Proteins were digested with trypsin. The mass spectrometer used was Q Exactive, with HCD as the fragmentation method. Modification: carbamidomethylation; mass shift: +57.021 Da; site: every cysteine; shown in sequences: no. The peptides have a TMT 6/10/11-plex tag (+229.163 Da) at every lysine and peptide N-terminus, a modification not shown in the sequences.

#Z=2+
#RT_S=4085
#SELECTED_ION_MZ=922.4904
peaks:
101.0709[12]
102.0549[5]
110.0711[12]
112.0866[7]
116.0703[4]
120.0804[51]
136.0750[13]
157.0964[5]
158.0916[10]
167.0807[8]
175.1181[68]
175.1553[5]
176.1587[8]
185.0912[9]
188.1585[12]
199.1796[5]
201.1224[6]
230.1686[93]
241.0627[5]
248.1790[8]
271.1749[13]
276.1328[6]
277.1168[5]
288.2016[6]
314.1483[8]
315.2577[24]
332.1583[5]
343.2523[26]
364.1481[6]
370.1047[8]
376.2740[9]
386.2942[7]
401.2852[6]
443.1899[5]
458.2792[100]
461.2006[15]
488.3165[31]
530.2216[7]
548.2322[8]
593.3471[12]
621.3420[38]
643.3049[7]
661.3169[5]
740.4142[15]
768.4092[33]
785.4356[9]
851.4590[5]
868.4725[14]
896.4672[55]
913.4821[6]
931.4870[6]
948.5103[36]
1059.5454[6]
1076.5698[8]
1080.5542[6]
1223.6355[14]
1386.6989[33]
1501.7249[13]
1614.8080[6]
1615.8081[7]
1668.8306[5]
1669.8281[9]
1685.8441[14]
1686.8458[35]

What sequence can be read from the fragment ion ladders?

Precursor neutral mass is 1842.966 Da (m/z 922.4904, charge state 2+).

y ions in order from the C-terminus, measured from water plus a proton (19.018):
y1 175.1181: +156.1003 = R
y2 288.2016: +113.0835 = L/I
y3 401.2852: +113.0836 = L/I
y4 488.3165: +87.0313 = S
y(n) 851.4590: +363.1425 = a gap that this step does not resolve
y(n) 948.5103: +97.0513 = P
y(n) 1076.5698: +128.0595 = Q
y(n) 1223.6355: +147.0657 = F
y(n) 1386.6989: +163.0634 = Y
y(n) 1501.7249: +115.0260 = D
Gap between the last y ion and the whole peptide (MH+): 342.25 = L/I with the terminal +229.16

b series, read from the N-terminus, starting from a proton (1.007):
b1 343.2523: +342.2450 = L/I with the terminal +229.16
b2 458.2792: +115.0269 = D
b3 621.3420: +163.0628 = Y
b4 768.4092: +147.0672 = F
b5 896.4672: +128.0580 = Q
b7 1080.5542: +184.0870 = possibly P + S (order not shown)

b 1080.5542 plus y 851.4590 differs from the neutral mass plus two protons by 87.03 = S
b 1080.5542 plus y 488.3165 differs from the neutral mass plus two protons by 276.11 = possibly E + F (order not shown)

Combined: LDYFQPS[276.11]SLLR. These steps give only the mass of each gap. L stands for leucine or isoleucine, which have the same mass.

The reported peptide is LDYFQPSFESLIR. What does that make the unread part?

276.11: FE, 276.111 by calculation
The whole peptide comes to 1842.972 Da, against 1842.966 measured.

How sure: confident, 99%
Fragment assignments:
101.0709  imm(Q)
102.0549  imm(E)
112.0866  imm(R-NH3)
120.0804  imm(F)
136.0750  imm(Y)
157.0964  PS-CO internal
158.0916  y1-NH3
167.0807  PS-H2O internal
175.1181  y1
185.0912  PS internal
201.1224  SL internal
230.1686  whole tag
271.1749  y2-NH3
276.1328  FQ internal
277.1168  FE internal
288.2016  y2
314.1483  PSF-H2O internal
315.2577  a1
332.1583  PSF internal
343.2523  b1
364.1481  SFE internal
401.2852  y3
458.2792  b2
461.2006  PSFE internal
488.3165  y4
548.2322  PSFES internal
593.3471  a3
621.3420  b3
661.3169  PSFESL internal
740.4142  a4
768.4092  b4
851.4590  y7
868.4725  a5
896.4672  b5
913.4821  precursor-H2O 2+
931.4870  y8-NH3
948.5103  y8
1059.5454  y9-NH3
1076.5698  y9
1080.5542  b7
1223.6355  y10
1386.6989  y11
1501.7249  y12